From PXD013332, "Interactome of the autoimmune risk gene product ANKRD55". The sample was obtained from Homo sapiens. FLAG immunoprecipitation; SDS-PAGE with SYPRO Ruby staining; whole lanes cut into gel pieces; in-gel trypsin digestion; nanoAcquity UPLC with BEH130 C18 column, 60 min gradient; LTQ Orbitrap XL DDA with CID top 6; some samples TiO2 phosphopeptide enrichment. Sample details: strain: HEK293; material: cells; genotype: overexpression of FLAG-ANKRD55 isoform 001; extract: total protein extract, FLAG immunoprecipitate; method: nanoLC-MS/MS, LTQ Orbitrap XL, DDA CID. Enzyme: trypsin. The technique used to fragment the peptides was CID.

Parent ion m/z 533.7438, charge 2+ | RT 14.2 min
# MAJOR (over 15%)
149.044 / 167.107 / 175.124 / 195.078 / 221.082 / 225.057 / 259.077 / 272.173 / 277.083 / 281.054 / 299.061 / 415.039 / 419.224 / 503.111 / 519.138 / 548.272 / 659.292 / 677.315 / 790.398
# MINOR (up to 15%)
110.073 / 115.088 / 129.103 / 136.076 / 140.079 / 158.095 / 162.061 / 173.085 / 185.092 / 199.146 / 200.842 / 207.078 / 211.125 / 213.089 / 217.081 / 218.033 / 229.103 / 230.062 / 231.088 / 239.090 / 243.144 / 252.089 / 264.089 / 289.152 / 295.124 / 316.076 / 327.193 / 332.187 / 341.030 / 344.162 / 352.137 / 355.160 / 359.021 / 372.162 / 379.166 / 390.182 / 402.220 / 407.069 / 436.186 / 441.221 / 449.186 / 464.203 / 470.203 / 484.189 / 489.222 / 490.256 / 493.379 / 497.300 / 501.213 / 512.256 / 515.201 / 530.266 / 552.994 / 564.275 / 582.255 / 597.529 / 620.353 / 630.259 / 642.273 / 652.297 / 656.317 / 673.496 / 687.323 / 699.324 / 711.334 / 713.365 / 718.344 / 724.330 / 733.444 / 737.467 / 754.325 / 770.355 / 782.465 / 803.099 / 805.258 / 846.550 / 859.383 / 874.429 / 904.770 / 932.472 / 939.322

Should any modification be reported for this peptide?
Yes, the peptide is modified: oxidation on M2.

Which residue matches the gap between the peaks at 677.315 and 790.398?
The match is leucine or isoleucine (L/I): gap 113.083, residue mass 113.084.

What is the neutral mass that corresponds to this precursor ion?
Neutral mass = 2 × (m/z − 1.00728) = 1065.473 Da.

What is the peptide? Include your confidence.
EM(ox)IEESANK
Conf.: high, 99%

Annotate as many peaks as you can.
y1-H2O at 129.103, b2-CH4SO at 213.089, y2-H2O at 243.144, b2-H2O at 259.077, b2 at 277.083, y3 at 332.187, b3-H2O at 372.162, y4 at 419.224, y5-H2O at 530.266, y5 at 548.272, y6-H2O at 659.292, y6 at 677.315, y7 at 790.398

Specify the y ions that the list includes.
y3, y4, y5, y6 and y7.

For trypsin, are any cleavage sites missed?
No missed sites.

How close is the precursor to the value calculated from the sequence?
Against the calculated m/z of 533.7397, the error is +7.7 ppm.